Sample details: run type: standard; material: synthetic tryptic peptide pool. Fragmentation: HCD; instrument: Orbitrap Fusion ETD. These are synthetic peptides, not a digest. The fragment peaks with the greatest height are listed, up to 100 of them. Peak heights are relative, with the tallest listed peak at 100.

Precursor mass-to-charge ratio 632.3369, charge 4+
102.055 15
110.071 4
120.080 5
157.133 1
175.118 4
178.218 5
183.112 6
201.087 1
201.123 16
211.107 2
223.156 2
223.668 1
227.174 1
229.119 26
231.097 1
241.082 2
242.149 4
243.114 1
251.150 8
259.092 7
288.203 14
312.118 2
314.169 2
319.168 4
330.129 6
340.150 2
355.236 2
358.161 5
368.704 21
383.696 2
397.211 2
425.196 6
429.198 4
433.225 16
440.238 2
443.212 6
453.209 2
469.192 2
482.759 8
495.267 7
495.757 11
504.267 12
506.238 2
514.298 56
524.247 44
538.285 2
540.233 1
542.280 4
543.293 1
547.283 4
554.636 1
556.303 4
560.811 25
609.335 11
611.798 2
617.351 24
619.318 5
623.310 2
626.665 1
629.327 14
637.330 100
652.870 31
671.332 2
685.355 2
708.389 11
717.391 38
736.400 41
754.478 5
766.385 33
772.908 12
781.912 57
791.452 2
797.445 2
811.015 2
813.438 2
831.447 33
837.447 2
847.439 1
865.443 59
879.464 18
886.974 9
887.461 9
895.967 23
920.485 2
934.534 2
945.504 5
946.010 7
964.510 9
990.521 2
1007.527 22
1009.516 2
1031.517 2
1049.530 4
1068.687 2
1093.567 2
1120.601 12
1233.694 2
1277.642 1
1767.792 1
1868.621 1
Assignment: HLSDAIVEVEEALIQIHDPELR
Match confidence: 99%
Alternatives: none
PTMs: none
Chemical formula: C111H180N30O37
Mass error: +2.3 ppm
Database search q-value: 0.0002
Stretches of unproven order: H1-L2, S3-D4, P19-E20
Fragment assignments:
- b6, 637.330
- b8, 865.443
- y13++, 781.912
- y4, 514.298
- b5, 524.247
- b7, 736.400
- y12++, 717.391
- y6, 766.385
- y14++, 831.447
- y11++, 652.870
- int VE, 229.119
- y9++, 560.811
- y10++, 617.351
- y15++, 895.967
- y8, 1007.527
- b7++, 368.704
- y7, 879.464
- int LS, 201.123
- b8++, 433.225
- immonium E, 102.055
- y2, 288.203
- y5, 629.327
- y8++, 504.267
- y13-H2O++, 772.908
- a6, 609.335
- y12-H2O++, 708.389
- y8-NH3++, 495.757
- b9, 964.510
- y15-NH3++, 887.461
- b2, 251.150
- b9++, 482.759
- int EE, 259.092
- y16++ M+1, 946.010
- y8-H2O++, 495.267
- int EEAL, 443.212
- int LS-H2O, 183.112
- int EEA, 330.129
- int EVE, 358.161
- y16++, 945.504
- b6-H2O, 619.318
- int IQ, 242.149
- int VEEA, 429.198
- b10++, 547.283
- y1, 175.118
- b6++, 319.168
- immonium H, 110.071
- a8, 837.447
- int EAL, 314.169
- b4, 453.209
- y7++, 440.238
- int VE-H2O, 211.107
- int EEA-H2O, 312.118
- int EE-H2O, 241.082
- int LIQ, 355.236
- y10, 1233.694
- b11++, 611.798
- b5-H2O, 506.238
- a2, 223.156
- int EVE-H2O, 340.150
- y6++, 383.696
- int EA, 201.087
- y14+++, 554.636
- int EE-CO, 231.097
- b8-H2O, 847.439
- int LI, 227.174